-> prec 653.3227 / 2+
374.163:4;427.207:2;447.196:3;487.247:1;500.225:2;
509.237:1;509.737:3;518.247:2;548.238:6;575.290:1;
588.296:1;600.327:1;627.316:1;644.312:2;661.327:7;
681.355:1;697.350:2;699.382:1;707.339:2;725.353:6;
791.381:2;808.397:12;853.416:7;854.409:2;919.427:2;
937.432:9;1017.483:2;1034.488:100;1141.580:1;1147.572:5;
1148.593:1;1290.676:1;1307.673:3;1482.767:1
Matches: {"SALPEFLTHQY": "99%"}
Elemental formula: C61H88N14O18 | Calculated mass: 1304.6401 Da | Error: -7.1 ppm | Matched intensity: 81% | Cleavages seen: 7 of 10 | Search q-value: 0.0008 | Source protein: Solute carrier organic anion transporter family member 3A1 (SLCO3A1, Q9UIG8) | Species: Homo sapiens | Observed mass: 1304.631 Da | Order not shown by the fragments: S1-A2, H9-Y11
Fragment matches:
| m/z | ion |
|---|---|
| 447.20 | y3 +HQY |
| 548.24 | y4 +T |
| 661.33 | y5 +L |
| 808.40 | y6 +F |
| 937.43 | y7 +E |
| 1034.49 | y8 +P |
| 1147.57 | y9 +L |
| 919.43 | y7-H2O |
| 509.24 | y8-NH3++ |
| 627.32 | b6-H2O |
| 644.31 | prec-H2O++ |
| 374.16 | internal-PEF |
| 487.25 | internal-LPEF |
| 588.30 | internal-PEFLT |
| 725.35 | internal-PEFLTH |
| 1148.59 | y9 M+1 |

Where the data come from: Sample: Homo sapiens. Sample details: material: pleural effusion cells; clinical group: epithelioid malignant pleural mesothelioma; extract: HLA class I peptides (W6/32 immunoprecipitation). Keep in mind that nobody digested this sample with a protease before measuring it. Analysis was carried out on Bruker Daltonics timsTOF series.